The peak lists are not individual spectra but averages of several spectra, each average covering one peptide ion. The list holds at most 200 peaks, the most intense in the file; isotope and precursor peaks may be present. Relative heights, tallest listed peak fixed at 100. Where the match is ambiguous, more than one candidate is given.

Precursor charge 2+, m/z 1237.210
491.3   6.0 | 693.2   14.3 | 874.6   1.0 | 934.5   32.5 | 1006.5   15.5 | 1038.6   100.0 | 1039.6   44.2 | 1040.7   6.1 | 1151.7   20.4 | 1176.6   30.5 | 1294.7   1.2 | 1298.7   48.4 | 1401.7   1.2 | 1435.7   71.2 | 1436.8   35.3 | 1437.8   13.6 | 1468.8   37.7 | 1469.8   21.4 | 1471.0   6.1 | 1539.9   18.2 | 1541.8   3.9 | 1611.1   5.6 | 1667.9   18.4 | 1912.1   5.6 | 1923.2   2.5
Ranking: {"[+304.2054]-WAMLGAAGIFIPEFLTK[+304.2054]": 0.99}
PTMs: an iTRAQ 8-plex tag on the N-terminus and an iTRAQ 8-plex tag on K17 | Calculated mass: 2472.4064 Da | Share of listed intensity explained: 86% | Backbone bonds with an ion: 10 of 16 | Protein's organism: Arabidopsis thaliana | Order not fixed by the main ion series: G8-I9, P12-K17
Labelled peaks: 491.3 -> b1 | 693.2 -> b3 | 934.5 -> b6 | 1038.6 -> y6 | 1039.6 -> y6 iso1 | 1151.7 -> y7 | 1294.7 -> a10 | 1298.7 -> y8 | 1435.7 -> b11 | 1436.8 -> b11 iso1 | 1468.8 -> y10 | 1469.8 -> y10 iso1 | 1539.9 -> y11 | 1611.1 -> y12 | 1667.9 -> y13 | 1912.1 -> y15

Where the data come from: Sample source (organism): Arabidopsis thaliana. Fragment ions were generated by CID. Expect fragment mass errors of up to 0.5 m/z.